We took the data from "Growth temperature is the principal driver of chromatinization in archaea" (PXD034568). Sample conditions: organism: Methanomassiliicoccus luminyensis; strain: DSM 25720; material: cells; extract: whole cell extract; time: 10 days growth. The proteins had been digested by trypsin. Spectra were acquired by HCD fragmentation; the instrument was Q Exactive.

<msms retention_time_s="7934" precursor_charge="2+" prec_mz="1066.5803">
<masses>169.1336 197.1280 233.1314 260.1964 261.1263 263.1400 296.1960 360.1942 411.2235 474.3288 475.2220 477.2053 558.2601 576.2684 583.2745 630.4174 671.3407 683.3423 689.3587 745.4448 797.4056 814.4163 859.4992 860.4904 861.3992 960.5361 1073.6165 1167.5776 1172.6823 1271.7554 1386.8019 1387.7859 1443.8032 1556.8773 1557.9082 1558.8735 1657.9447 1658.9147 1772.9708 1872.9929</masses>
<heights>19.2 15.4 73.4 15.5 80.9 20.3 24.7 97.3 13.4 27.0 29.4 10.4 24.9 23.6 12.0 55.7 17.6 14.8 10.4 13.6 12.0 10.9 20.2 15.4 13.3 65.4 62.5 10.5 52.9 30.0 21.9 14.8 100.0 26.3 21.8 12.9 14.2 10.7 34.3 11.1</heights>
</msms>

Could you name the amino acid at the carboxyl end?
It is lysine (K).

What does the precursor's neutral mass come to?
First m/z − 1.00728, then × 2: 2131.146 Da.

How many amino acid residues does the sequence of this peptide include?
20 residues.

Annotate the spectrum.
b2-CH4SO 197.1280 | a2 233.1314 | y2 260.1964 | b2 261.1263 | b3-CH4SO 296.1960 | b3 360.1942 | b4-CH4SO 411.2235 | y4 474.3288 | b4 475.2220 | y6 630.4174 | y7 745.4448 | y9 960.5361 | y10 1073.6165 | y11 1172.6823 | y16 1657.9447 | y17 1772.9708

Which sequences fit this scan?
M(+15.99)LVDSLGDIVITNDGVTILK
How sure: 99%

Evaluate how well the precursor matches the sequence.
A theoretical m/z of 1066.5796 puts the error at +0.7 ppm.

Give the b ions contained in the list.
b2, b3 and b4.

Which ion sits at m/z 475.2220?
m/z 475.2220 is labelled b4, which refers to the first 4 residues (MLVD), charge 1+.

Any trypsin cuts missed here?
Missed sites: 0.